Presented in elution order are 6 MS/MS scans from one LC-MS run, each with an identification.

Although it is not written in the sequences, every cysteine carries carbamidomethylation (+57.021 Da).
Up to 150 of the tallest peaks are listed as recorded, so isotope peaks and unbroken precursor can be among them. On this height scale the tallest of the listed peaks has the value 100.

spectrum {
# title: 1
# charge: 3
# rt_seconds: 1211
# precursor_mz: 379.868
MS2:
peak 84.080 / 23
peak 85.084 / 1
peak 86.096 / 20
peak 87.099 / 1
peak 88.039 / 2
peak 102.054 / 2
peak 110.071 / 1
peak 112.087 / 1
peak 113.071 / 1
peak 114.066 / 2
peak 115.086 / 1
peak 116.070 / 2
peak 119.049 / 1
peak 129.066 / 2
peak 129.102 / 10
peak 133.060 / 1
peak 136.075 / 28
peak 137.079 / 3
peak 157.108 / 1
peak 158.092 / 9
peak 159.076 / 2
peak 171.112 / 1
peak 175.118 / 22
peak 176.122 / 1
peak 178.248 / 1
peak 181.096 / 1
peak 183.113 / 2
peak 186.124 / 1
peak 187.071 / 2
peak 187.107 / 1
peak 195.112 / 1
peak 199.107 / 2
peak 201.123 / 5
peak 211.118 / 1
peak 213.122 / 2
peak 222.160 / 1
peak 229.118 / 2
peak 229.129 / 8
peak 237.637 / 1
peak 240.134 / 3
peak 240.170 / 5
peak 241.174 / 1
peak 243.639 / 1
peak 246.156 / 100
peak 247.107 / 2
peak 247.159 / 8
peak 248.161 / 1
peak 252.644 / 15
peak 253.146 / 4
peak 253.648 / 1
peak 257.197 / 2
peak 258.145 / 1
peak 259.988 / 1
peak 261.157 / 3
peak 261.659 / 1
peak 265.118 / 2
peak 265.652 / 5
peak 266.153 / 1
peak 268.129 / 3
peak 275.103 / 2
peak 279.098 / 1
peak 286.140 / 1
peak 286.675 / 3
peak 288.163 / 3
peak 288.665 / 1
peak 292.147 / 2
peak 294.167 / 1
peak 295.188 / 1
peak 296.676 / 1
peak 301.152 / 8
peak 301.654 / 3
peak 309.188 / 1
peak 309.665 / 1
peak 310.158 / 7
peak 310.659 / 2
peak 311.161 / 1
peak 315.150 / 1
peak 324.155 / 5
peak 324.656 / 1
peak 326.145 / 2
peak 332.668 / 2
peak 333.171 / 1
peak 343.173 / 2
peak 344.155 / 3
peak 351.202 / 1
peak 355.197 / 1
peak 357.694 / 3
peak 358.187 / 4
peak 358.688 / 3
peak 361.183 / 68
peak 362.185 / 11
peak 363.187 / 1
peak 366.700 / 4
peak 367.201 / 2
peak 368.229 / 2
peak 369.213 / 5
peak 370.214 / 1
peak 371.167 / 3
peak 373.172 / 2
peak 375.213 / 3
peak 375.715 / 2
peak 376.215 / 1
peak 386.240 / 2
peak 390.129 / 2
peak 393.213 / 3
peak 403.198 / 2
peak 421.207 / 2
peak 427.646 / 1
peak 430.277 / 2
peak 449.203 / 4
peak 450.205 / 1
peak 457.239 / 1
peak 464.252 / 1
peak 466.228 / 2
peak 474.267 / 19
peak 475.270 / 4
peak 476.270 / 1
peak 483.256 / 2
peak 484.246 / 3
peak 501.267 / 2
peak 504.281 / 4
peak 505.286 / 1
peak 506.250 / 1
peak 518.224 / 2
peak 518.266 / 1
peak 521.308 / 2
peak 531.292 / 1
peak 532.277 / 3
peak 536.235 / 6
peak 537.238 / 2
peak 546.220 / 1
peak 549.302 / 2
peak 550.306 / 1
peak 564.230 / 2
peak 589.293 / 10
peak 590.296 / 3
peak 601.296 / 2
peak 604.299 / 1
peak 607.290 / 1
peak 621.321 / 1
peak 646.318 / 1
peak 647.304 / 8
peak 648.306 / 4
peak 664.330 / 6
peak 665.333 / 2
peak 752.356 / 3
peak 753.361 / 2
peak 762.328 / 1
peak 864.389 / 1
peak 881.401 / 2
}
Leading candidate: KKEYDLDAR (confidence 0.99)
Monoisotopic mass: 1136.5826 Da
Neutral mass: 1136.582 Da
Identified fragments:
immonium K-NH3	84.080
immonium K-NH3 iso1	85.084
immonium L/I	86.096
immonium L/I iso1	87.099
immonium D	88.039
immonium E	102.054
immonium R-NH3	112.087
b2++	129.102
immonium Y	136.075
immonium Y iso1	137.079
y1-H2O+	157.108
y1-NH3+	158.092
DA-CO internal	159.076
y1+	175.118
y1+ iso1	176.122
y3++	181.096
DA internal	187.071
DL-CO internal	201.123
DL internal	229.118
y2-NH3+	229.129
y4++	237.637
KE-H2O internal	240.134
b2-NH3+	240.170
b2-NH3+ iso1	241.174
y2+	246.156
y2+ iso1	247.159
y2+ iso2	248.161
b2+	257.197
KE internal	258.145
YD internal	279.098
b5-NH3++	324.155
b5-NH3++ iso1	324.656
b5++	332.668
b5++ iso1	333.171
y3-H2O+	343.173
y3-NH3+	344.155
y3+	361.183
y3+ iso1	362.185
y3+ iso2	363.187
b3-H2O+	368.229
b3-NH3+	369.213
b3-NH3+ iso1	370.214
b3+	386.240
KEY-H2O internal	403.198
KEY internal	421.207
y4-NH3+	457.239
y4+	474.267
y4+ iso1	475.270
y4+ iso2	476.270
a4+	521.308
b4-H2O+	531.292
b4-NH3+	532.277
KEYD internal	536.235
KEYD internal iso1	537.238
b4+	549.302
b4+ iso1	550.306
y5+	589.293
y5+ iso1	590.296
b5-H2O+	646.318
b5-NH3+	647.304
b5-NH3+ iso1	648.306
b5+	664.330
b5+ iso1	665.333
y6+	752.356
y6+ iso1	753.361
y7+	881.401

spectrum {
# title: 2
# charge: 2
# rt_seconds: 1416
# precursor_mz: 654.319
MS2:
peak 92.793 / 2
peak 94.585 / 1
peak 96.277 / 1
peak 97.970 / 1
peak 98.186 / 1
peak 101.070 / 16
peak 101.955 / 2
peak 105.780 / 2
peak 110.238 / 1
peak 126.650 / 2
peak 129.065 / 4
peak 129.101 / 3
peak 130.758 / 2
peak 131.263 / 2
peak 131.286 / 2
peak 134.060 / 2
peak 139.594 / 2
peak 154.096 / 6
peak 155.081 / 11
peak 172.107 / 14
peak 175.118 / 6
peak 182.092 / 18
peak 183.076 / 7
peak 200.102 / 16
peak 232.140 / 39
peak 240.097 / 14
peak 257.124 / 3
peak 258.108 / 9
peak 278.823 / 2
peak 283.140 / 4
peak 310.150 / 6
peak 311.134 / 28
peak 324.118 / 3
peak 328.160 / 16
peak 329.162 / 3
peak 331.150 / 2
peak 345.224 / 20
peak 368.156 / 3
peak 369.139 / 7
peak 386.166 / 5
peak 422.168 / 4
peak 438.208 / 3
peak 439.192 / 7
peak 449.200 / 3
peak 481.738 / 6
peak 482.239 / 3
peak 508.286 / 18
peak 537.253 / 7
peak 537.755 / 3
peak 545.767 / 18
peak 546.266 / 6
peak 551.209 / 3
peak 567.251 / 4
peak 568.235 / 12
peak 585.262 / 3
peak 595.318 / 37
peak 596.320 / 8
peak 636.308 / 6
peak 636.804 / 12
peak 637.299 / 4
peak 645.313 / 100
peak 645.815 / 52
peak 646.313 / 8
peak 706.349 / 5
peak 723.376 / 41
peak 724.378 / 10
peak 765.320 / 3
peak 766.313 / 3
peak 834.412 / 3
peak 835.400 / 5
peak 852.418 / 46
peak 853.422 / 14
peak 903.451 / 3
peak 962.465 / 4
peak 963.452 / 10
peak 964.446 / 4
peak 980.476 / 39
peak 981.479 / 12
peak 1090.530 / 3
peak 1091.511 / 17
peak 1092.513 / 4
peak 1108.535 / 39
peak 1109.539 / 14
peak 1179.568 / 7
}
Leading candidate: QAQQEQSYIGR (confidence 0.99)
Monoisotopic mass: 1306.6266 Da
Neutral mass: 1306.623 Da
Identified fragments:
a1+	101.070
a2+	172.107
y1+	175.118
b2-H2O+	182.092
b2-NH3+	183.076
b2+	200.102
y2+	232.140
QE-H2O internal	240.097
QQ internal	257.124
QE internal	258.108
b3-H2O+	310.150
b3-NH3+	311.134
b3+	328.160
b3+ iso1	329.162
y3+	345.224
QQE-H2O internal	368.156
QQE internal	386.166
b4-H2O+	438.208
b4-NH3+	439.192
y8-H2O++	481.738
y8-H2O++ iso1	482.239
y4+	508.286
y9-H2O++	545.767
y9-H2O++ iso1	546.266
b5-H2O+	567.251
b5-NH3+	568.235
b5+	585.262
y5+	595.318
y5+ iso1	596.320
parent-H2O++	645.313
parent-H2O++ iso1	645.815
parent-H2O++ iso2	646.313
y6-NH3+	706.349
y6+	723.376
y6+ iso1	724.378
y7-H2O+	834.412
y7-NH3+	835.400
y7+	852.418
y7+ iso1	853.422
y8-H2O+	962.465
y8-NH3+	963.452
y8+	980.476
y8+ iso1	981.479
y9-H2O+	1090.530
y9-NH3+	1091.511
y9-NH3+ iso1	1092.513
y9+	1108.535
y9+ iso1	1109.539
y10+	1179.568

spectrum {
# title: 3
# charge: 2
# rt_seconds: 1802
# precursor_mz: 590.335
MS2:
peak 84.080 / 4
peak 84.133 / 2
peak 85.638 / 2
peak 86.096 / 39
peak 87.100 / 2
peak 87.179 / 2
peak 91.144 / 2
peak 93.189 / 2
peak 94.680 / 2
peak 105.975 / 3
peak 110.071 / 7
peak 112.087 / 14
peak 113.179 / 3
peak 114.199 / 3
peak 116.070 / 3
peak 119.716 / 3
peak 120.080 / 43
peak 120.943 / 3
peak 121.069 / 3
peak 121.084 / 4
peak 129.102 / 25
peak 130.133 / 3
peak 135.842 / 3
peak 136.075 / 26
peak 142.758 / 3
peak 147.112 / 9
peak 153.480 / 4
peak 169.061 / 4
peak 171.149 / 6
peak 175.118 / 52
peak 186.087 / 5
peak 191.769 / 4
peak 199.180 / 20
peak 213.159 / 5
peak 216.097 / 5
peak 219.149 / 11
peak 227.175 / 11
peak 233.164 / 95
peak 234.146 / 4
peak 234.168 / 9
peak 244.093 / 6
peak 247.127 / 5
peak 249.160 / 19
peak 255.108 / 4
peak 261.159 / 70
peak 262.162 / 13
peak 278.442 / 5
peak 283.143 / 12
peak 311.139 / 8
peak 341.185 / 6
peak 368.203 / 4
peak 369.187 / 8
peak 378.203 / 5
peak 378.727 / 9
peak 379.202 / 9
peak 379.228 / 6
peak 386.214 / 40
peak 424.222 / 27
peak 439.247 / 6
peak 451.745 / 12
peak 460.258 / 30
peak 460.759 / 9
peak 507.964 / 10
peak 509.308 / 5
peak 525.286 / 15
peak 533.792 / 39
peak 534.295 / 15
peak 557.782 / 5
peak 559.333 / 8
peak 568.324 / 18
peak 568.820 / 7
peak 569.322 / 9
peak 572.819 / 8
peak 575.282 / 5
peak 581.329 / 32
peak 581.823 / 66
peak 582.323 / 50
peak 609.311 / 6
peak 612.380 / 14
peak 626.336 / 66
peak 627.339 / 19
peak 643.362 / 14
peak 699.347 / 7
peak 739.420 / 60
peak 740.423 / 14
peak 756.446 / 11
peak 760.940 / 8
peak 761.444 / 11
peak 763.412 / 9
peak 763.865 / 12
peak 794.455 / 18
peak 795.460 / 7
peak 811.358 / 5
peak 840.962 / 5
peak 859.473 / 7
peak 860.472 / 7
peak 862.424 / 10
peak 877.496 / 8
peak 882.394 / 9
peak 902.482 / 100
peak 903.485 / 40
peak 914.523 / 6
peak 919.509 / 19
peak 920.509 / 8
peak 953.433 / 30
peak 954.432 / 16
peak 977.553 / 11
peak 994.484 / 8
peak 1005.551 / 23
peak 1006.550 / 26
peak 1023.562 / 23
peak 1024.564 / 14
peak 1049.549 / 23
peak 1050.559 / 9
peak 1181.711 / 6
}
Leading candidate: LFYITRPNR (confidence 0.99)
Monoisotopic mass: 1178.6560 Da
Neutral mass: 1178.655 Da
Identified fragments:
immonium L/I	86.096
immonium L/I iso1	87.100
immonium R-NH3	112.087
immonium F	120.080
immonium F iso1	121.084
immonium Y	136.075
y1+	175.118
a2+	233.164
a2+ iso1	234.168
b2+	261.159
b2+ iso1	262.162
FY-CO internal	283.143
FY internal	311.139
y3-H2O+	368.203
y3-NH3+	369.187
YIT internal	378.203
y6++	378.727
y6++ iso1	379.228
y3+	386.214
b3+	424.222
y7-NH3++	451.745
y7++	460.258
y7++ iso1	460.759
y4-NH3+	525.286
y8++	533.792
y8++ iso1	534.295
parent-H2O++	581.329
parent-NH3++	581.823
parent-NH3++ iso1	582.323
y5-NH3+	626.336
y5-NH3+ iso1	627.339
y5+	643.362
y6-NH3+	739.420
y6-NH3+ iso1	740.423
y6+	756.446
b6+	794.455
b6+ iso1	795.460
y7-NH3+	902.482
y7-NH3+ iso1	903.485
y7+	919.509
y7+ iso1	920.509
a8+	977.553
b8+	1005.551
b8+ iso1	1006.550
y8-NH3+	1049.549
y8-NH3+ iso1	1050.559

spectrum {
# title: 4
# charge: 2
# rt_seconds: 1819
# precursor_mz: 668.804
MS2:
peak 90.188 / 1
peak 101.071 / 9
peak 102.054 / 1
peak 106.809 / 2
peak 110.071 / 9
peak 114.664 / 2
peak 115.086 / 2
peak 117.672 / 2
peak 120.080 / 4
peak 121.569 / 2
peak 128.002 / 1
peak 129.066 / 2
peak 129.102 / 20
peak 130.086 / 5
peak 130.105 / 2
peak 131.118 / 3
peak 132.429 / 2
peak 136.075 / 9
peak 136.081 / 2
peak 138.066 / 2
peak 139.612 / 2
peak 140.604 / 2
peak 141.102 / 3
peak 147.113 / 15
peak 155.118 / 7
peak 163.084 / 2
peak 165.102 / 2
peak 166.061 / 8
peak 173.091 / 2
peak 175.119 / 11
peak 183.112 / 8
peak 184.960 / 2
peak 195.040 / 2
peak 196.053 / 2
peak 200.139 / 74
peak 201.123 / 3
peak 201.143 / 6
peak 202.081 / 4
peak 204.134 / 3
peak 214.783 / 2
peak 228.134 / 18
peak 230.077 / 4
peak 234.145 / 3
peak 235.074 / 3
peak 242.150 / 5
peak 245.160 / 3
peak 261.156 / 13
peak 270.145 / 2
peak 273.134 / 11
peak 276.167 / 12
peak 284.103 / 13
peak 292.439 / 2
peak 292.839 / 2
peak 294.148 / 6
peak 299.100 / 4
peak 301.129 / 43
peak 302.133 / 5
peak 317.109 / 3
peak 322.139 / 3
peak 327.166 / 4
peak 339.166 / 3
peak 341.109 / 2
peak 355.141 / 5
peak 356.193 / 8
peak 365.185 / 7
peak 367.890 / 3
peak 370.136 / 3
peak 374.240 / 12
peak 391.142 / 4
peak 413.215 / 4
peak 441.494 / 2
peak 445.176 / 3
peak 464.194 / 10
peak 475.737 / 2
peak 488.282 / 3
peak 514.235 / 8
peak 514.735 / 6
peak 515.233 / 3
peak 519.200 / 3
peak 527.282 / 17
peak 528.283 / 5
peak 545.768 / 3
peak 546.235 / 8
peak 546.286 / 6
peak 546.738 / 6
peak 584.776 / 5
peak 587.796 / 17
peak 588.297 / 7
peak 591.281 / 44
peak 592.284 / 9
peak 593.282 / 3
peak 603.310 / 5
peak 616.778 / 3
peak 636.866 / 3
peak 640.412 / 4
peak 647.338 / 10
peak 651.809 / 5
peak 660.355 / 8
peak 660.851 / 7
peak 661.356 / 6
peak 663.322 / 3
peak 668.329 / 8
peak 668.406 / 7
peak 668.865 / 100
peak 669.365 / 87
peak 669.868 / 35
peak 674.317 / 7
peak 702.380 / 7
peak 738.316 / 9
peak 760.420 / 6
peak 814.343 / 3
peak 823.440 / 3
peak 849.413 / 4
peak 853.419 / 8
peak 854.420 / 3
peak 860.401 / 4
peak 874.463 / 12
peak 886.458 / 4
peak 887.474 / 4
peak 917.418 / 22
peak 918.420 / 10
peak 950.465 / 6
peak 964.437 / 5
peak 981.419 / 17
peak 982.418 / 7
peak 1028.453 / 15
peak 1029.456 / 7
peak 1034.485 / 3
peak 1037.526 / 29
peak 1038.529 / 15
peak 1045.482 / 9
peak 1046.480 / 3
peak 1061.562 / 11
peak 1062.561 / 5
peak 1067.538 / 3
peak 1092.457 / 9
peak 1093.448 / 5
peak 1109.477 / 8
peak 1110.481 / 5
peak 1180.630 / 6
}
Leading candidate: NIQGWM[Oxidation]PEAM[Oxidation]K (confidence 0.99)
Monoisotopic mass: 1335.5951 Da
Neutral mass: 1335.593 Da
Identified fragments:
immonium Q	101.071
immonium E	102.054
y1-H2O+	129.102
y1-NH3+	130.086
y1-H2O+ iso1	130.105
y1+	147.113
a2+	200.139
a2+ iso1	201.143
b2+	228.134
y2+	294.148
b3-NH3+	339.166
b3+	356.193
y3+	365.185
GWM[Oxidation] internal	391.142
b4+	413.215
M[Oxidation]PEA internal	445.176
QGWM[Oxidation] internal	519.200
y5-CH4SO+	527.282
y5-CH4SO+ iso1	528.283
y9-H2O++	546.235
y9-H2O++ iso1	546.738
y5+	591.281
y5+ iso1	592.284
y5+ iso2	593.282
y6-CH4SO+	674.317
y6+	738.316
y7-CH4SO+	860.401
y8-CH4SO+	917.418
y8-CH4SO+ iso1	918.420
y8+	981.419
y8+ iso1	982.418
y9-CH4SO+	1045.482
y9-CH4SO+ iso1	1046.480
y9-NH3+	1092.457
y9+	1109.477
y9+ iso1	1110.481
Looks chimeric with: YHYNLTGDIGGK (2+, m/z 669.33): y2+ 204.134, y3+ 261.156, b2+ 301.129, y4+ 374.240, b3+ 464.194, y6+ 546.286, y7+ 647.338, y8+ 760.420, y9+ 874.463, y10+ 1037.526

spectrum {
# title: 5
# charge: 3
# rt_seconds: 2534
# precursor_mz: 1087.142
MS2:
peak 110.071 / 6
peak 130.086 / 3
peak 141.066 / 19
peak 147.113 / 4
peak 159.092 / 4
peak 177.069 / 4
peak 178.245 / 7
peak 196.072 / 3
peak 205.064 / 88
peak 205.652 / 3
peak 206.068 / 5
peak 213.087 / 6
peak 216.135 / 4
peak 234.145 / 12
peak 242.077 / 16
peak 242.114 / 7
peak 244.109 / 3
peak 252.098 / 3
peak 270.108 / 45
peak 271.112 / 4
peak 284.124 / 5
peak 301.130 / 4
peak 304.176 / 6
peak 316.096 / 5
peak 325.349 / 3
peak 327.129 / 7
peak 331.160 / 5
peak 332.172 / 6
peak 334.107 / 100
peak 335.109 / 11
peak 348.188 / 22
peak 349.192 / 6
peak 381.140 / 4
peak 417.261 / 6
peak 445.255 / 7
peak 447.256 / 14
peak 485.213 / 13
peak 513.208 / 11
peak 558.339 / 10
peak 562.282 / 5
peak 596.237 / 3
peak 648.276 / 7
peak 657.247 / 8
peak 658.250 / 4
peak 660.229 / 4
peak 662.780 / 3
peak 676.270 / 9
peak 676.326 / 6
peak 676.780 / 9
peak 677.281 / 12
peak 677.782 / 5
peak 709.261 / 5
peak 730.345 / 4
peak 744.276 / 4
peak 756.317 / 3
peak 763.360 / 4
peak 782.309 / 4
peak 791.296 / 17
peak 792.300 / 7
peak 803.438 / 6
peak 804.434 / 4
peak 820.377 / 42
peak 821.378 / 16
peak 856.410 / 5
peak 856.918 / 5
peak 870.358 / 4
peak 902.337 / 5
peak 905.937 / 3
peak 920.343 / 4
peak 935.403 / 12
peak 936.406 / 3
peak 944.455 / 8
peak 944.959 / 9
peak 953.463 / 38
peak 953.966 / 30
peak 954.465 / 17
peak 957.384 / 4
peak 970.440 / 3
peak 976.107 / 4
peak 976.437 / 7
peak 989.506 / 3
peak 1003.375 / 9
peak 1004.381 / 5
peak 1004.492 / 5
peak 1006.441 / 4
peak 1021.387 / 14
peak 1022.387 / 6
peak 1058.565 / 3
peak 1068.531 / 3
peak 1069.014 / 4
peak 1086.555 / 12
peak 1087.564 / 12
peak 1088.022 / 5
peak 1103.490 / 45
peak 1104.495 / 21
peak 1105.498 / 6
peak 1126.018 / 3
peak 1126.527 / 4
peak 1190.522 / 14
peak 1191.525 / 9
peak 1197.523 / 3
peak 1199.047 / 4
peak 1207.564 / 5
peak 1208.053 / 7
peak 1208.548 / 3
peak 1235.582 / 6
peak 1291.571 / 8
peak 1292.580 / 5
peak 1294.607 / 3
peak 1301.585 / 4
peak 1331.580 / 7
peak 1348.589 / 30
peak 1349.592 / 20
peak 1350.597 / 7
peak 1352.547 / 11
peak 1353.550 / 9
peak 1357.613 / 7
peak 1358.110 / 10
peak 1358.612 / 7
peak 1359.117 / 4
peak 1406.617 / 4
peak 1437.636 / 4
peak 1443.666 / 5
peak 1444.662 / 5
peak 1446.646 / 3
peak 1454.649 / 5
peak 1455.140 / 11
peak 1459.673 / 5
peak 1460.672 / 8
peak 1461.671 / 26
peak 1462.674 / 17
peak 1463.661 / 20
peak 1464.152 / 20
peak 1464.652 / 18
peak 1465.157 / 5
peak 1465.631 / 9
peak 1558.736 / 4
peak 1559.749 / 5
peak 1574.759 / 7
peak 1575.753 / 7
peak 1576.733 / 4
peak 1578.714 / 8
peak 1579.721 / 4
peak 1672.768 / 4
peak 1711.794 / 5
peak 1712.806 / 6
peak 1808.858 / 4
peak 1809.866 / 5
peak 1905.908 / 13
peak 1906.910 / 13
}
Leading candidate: M[Oxidation]GEPDGGWYDETPPHILGTSPADGSNDVNSK (confidence 0.99)
Monoisotopic mass: 3258.4048 Da
Neutral mass: 3258.404 Da
Identified fragments:
immonium H	110.071
y1-NH3+	130.086
b2-CH4SO+	141.066
y1+	147.113
immonium W	159.092
a2+	177.069
b2+	205.064
b2+ iso1	206.068
PD internal	213.087
y2-H2O+	216.135
y2+	234.145
GW internal	244.109
b3-CH4SO+	270.108
b3-CH4SO+ iso1	271.112
GEP internal	284.124
GGW internal	301.130
b3-H2O+	316.096
PDGG internal	327.129
y3-NH3+	331.160
PPH internal	332.172
b3+	334.107
b3+ iso1	335.109
y3+	348.188
y3+ iso1	349.192
PPHI internal	445.255
y4+	447.256
PDGGW internal	513.208
PPHIL internal	558.339
y5+	562.282
b7+	660.229
PDGGWY internal	676.270
y6+	676.326
y7+	763.360
b8-CH4SO+	782.309
y8+	820.377
y8+ iso1	821.378
y17++	856.410
y17++ iso1	856.918
y9+	935.403
y9+ iso1	936.406
y19-H2O++	944.455
y19-H2O++ iso1	944.959
y19++	953.463
y19++ iso1	953.966
y19++ iso2	954.465
y28+++	976.107
y28+++ iso1	976.437
y10+	1006.441
y11+	1103.490
y11+ iso1	1104.495
y11+ iso2	1105.498
y22++	1126.018
y22++ iso1	1126.527
y12+	1190.522
y12+ iso1	1191.525
y23-NH3++	1199.047
y23++	1207.564
y13+	1291.571
y13+ iso1	1292.580
y14-NH3+	1331.580
y14+	1348.589
y14+ iso1	1349.592
y14+ iso2	1350.597
y26++	1357.613
y26++ iso1	1358.110
y26++ iso2	1358.612
y26++ iso3	1359.117
y27-NH3++	1406.617
y15-H2O+	1443.666
y15-NH3+	1444.662
y28-H2O++	1454.649
y28-NH3++	1455.140
y15+	1461.671
y15+ iso1	1462.674
y28++	1463.661
y28++ iso1	1464.152
y28++ iso2	1464.652
y28++ iso3	1465.157
y16+	1574.759
y16+ iso1	1575.753
y17+	1711.794
y17+ iso1	1712.806
y18+	1808.858
y18+ iso1	1809.866
y19+	1905.908
y19+ iso1	1906.910

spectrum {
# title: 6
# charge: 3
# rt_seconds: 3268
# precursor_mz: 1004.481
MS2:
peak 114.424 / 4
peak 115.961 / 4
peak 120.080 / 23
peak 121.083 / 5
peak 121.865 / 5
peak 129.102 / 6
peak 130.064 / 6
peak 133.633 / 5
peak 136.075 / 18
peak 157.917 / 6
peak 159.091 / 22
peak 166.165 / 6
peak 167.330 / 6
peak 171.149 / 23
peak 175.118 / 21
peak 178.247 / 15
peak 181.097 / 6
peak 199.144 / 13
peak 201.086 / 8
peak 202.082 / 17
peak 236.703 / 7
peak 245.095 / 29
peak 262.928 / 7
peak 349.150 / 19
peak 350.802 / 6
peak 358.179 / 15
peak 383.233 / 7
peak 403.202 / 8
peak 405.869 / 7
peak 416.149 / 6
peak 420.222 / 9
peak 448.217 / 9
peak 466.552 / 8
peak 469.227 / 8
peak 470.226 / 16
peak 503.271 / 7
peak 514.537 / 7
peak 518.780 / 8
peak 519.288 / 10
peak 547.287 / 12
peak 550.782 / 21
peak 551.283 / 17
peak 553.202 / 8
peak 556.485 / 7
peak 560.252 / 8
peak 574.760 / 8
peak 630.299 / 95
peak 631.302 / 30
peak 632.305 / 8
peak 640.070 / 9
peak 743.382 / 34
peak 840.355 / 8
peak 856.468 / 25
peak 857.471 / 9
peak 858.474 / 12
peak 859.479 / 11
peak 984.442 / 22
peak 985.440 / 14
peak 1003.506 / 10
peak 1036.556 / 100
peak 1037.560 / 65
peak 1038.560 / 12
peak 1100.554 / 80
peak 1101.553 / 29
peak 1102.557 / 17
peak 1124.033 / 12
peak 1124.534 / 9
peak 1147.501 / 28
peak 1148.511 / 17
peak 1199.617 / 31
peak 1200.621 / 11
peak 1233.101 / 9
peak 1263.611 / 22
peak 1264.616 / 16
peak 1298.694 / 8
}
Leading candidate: VVSNFFAPEDKWDNVYPM[Oxidation]IIPGWDR (confidence 0.90)
Monoisotopic mass: 3010.4324 Da
Neutral mass: 3010.421 Da
Identified fragments:
immonium F	120.080
immonium F iso1	121.083
immonium Y	136.075
immonium W	159.091
a2+	171.149
y1+	175.118
b2+	199.144
SN internal	202.082
PM[Oxidation] internal	245.095
SNF internal	349.150
PM[Oxidation]I internal	358.179
y7-NH3++	420.222
VSNF internal	448.217
PEDK internal	470.226
y9-CH4SO++	518.780
b5+	547.287
y9++	550.782
y9++ iso1	551.283
y5+	630.299
y5+ iso1	631.302
y5+ iso2	632.305
y6+	743.382
y7+	856.468
y7+ iso1	857.471
y9-CH4SO+	1036.556
y9-CH4SO+ iso1	1037.560
y9-CH4SO+ iso2	1038.560
y9+	1100.554
y9+ iso1	1101.553
y9+ iso2	1102.557
y18++	1124.033
y18++ iso1	1124.534
y10-CH4SO+	1199.617
y10-CH4SO+ iso1	1200.621
y10+	1263.611
y10+ iso1	1264.616
y11-CH4SO+	1298.694

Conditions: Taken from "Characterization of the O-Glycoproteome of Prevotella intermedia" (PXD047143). The sample analysed here came from Prevotella intermedia ATCC 25611 = DSM 20706. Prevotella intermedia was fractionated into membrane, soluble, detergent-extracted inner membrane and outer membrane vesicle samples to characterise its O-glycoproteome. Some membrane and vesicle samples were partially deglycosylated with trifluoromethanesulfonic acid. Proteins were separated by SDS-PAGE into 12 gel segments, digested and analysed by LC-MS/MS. The sample: strain: ATCC 25611. The protease used was trypsin. The mass spectrometer used for acquisition was Orbitrap Fusion Lumos.